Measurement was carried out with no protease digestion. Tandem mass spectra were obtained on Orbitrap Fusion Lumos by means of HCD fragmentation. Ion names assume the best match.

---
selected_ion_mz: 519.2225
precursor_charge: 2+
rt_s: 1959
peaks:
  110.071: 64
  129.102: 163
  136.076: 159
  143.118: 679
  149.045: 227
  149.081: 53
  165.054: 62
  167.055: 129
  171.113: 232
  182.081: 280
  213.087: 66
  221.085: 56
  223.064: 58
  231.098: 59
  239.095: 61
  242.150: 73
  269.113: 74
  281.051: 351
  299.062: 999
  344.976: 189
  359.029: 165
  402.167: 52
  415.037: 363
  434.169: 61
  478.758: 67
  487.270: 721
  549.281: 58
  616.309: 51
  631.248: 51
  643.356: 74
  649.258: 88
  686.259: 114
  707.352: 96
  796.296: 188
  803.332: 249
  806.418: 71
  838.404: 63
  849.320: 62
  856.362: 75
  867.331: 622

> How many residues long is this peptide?
Length: 10 residues.

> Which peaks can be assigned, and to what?
182.081 y1 +Y, 269.113 y2 +S, 649.258 y6, 796.296 y7 +M(+15.99), 867.331 y8 +A, 434.169 y8++, 171.113 b2 +GL, 242.150 b3 +A, 856.362 b9, 631.248 y6-H2O, 803.332 y8-CH4SO, 849.320 y8-H2O, 402.167 y8-CH4SO++, 143.118 a2, 110.071 Imm-H, 136.076 Imm-Y

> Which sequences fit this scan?
GLAM(+15.99)EHGGSY
Confidence in the match: confident

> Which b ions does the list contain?
b2, b3 and b9.

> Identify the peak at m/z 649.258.
At m/z 649.258 the ion is y6, which denotes the last 6 residues (EHGGSY), charge 1+.